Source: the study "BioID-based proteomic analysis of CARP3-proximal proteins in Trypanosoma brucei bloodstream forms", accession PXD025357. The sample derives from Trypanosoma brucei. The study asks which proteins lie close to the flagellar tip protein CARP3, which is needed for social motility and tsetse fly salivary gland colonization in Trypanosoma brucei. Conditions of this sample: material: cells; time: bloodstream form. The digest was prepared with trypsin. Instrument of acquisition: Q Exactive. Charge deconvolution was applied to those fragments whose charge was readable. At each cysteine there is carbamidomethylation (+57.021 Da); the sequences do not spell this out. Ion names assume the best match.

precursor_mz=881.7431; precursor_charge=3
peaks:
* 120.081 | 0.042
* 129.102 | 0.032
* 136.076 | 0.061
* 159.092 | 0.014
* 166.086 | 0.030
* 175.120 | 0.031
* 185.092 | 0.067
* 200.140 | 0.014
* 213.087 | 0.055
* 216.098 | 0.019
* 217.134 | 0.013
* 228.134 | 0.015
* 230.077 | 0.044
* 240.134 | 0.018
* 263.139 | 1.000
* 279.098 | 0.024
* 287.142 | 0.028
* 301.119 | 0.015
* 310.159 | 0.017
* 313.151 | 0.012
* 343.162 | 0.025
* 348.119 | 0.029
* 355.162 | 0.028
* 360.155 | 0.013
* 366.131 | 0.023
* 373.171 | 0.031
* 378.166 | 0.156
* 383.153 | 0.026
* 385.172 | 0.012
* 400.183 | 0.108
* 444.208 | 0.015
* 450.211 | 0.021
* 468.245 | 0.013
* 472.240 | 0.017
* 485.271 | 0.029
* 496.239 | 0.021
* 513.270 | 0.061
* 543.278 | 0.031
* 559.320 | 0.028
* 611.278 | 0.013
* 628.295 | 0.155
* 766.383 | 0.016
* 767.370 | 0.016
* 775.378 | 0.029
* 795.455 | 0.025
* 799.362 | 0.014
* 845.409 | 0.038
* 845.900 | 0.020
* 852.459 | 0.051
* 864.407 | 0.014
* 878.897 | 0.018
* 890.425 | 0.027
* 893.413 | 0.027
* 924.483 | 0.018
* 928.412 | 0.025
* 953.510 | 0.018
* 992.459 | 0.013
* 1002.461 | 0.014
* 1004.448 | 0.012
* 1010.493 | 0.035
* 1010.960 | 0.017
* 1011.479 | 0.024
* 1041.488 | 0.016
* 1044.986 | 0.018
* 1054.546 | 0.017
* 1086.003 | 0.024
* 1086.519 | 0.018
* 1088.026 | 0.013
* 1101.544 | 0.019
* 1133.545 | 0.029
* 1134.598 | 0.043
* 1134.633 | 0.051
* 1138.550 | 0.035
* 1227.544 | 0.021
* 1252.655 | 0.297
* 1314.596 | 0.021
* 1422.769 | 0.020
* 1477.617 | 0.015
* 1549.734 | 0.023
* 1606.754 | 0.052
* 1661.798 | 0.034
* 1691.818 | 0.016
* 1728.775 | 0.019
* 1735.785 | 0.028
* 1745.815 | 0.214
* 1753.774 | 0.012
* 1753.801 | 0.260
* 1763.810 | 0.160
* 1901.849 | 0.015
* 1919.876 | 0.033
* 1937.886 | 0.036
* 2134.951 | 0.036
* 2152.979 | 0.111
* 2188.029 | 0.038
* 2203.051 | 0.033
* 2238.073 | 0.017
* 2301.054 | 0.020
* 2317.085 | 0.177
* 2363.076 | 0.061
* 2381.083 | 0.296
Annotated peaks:
* 120.081 = F immonium
* 166.086 = y1
* 185.092 = int(PS)
* 200.140 = int(NI-CO)
* 213.087 = int(DP)
* 216.098 = int(TN)
* 228.134 = int(NI)
* 240.134 = b2-H2O
* 263.139 = y2
* 343.162 = int(NID)
* 355.162 = b3-H2O
* 360.155 = y3-H2O
* 373.171 = b3
* 378.166 = y3
* 400.183 = int(PSTN)
* 444.208 = int(TNID)
* 472.240 = b4
* 513.270 = int(PSTNI)
* 543.278 = b5
* 628.295 = int(PSTNID)
* 775.378 = b13++
* 890.425 = y8
* 1010.493 = b10
* 1010.960 = b18-H2O++
* 1138.550 = b11
* 1549.734 = b13
* 1606.754 = b14
* 1735.785 = b15-H2O
* 1753.774 = y14-NH3
* 1753.801 = b15
* 1919.876 = b17-H2O
* 1937.886 = b17
* 2134.951 = b19-H2O
* 2152.979 = b19
* 2317.085 = b21-CH4SO
* 2363.076 = b21-H2O
* 2381.083 = b21
Peptide matches: {"KEDVASGSVHQGK(+226.08)GM(+15.99)PSTNIDPF": "very likely"}
Mods: biotinylation on K13 and oxidation on M15 | Theoretical neutral mass: 2642.2105 Da | Precursor mass error: -1.1 ppm | Bond coverage: 13 of 22 | Protein: Acidic phosphatase, putative (Tb05.30F7.630, Q57VF1) | Position in protein: 379-401 | Species: Trypanosoma brucei | Observed mass: 2642.207 Da | Order not fixed by the main ion series: K1-D3, S6-H10, G12-K13, P16-S17, T18-N19